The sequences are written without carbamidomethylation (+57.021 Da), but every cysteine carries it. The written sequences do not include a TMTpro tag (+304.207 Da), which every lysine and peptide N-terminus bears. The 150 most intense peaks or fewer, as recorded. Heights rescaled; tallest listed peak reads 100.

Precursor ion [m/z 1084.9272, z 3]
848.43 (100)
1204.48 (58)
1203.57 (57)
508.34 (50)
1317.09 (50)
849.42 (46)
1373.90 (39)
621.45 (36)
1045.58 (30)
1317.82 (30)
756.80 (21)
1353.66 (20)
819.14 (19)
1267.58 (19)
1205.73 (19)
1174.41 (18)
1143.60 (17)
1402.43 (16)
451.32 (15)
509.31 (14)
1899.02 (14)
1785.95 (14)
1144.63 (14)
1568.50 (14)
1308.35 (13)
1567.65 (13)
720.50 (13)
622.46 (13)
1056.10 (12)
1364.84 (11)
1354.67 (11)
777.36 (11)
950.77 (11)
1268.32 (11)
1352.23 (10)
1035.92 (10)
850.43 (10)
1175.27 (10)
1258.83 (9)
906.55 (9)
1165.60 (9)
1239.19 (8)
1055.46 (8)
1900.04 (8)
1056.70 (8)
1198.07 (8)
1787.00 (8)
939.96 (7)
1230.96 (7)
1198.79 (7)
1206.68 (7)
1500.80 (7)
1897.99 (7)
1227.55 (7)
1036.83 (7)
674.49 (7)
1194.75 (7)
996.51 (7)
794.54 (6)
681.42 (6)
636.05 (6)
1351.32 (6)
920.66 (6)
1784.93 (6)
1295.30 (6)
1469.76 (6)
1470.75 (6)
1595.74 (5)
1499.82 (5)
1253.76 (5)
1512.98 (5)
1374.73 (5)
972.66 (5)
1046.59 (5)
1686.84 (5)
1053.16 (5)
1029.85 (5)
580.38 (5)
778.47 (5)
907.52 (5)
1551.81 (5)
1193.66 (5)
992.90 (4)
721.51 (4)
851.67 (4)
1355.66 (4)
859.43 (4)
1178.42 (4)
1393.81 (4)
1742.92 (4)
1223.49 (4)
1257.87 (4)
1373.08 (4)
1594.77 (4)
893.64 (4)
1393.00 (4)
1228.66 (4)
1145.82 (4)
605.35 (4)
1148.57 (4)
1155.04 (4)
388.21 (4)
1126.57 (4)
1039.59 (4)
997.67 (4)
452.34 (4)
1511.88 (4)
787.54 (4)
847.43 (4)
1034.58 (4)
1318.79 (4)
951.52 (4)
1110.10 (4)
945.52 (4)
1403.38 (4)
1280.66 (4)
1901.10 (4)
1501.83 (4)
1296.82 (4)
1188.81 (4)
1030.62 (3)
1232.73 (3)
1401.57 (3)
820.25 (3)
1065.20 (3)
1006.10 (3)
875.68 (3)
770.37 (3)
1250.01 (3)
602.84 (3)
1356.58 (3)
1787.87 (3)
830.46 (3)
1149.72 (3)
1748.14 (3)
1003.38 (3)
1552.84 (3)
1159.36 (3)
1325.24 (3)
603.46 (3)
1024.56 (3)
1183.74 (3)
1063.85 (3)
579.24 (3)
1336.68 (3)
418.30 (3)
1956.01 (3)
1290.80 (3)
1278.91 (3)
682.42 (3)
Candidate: N[Deamidated]GQGDAPPTPLPTPVDLELEWVLGK (fairly confident, 95%)
Modifications: deamidation on N1
Calculated mass: 3251.7575 Da
Precursor error: +0.7 ppm
Bond coverage: 12 of 24
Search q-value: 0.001
Protein: Phosphoribosylformylglycinamidine synthase (PFAS, O15067)
Protein positions: 611-635
Order not shown by the fragments: N1-Q3, G4-D5, P8-T9, P10-L11, P12-T13, P14-E20
Matched peaks: 451.32 y1, 452.34 y1 13C, 508.34 y2, 509.31 y2 13C, 603.46 y3-H2O, 605.35 b3, 621.45 y3, 622.46 y3 13C, 720.50 y4, 721.51 y4 13C, 777.36 b5, 778.47 b5 13C, 848.43 b6, 849.42 b6 13C, 906.55 y5, 907.52 y5 13C, 945.52 b7, 950.77 y14++, 1056.10 y16++, 1126.57 b9-NH3, 1143.60 b9, 1144.63 b9 13C, 1174.41 b20++, 1203.57 y19++, 1239.19 y20++, 1267.58 b21++, 1317.09 b22++, 1336.68 b11-NH3, 1353.66 b11, 1354.67 b11 13C, 1551.81 b13, 1552.84 b13 13C

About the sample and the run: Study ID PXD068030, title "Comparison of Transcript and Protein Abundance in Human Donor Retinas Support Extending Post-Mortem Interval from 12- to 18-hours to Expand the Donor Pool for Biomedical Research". Origin (species): Homo sapiens. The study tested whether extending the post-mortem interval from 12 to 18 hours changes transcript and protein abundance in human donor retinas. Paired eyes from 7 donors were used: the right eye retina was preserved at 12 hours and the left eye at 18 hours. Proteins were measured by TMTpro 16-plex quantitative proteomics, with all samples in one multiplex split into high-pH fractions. Experimental condition: material: retina (macular punch inferior to fovea); mixed in multiplex: post-mortem interval 12 h and 18 h, 7 donors; fraction: high pH fraction 27% acetonitrile. Cleaved with trypsin. The spectra come from Orbitrap Eclipse, and fragmentation was by CID. Fragment masses are of low resolution, good to about 0.5 m/z.